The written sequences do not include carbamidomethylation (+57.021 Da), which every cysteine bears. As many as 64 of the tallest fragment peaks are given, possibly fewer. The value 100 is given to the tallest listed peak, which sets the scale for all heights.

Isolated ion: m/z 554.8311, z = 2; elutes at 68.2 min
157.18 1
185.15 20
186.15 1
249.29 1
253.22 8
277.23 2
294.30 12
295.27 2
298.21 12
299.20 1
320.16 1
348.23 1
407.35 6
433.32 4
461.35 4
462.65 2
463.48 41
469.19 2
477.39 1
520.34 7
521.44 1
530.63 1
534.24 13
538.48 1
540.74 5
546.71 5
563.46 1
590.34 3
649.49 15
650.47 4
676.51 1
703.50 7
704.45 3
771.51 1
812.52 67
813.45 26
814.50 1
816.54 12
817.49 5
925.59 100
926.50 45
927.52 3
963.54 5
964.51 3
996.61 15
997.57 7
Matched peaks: nothing assigned
Candidate sequences:
1. [+43.0058]-EFLLIFRK 0.35
2. anything else 0.65

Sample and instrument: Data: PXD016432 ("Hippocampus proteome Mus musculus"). Taxon: Mus musculus. enzyme=trypsin. Spectra from Orbitrap Fusion ETD, fragmentation method CID. MS2 resolution: low (0.5 m/z tolerance).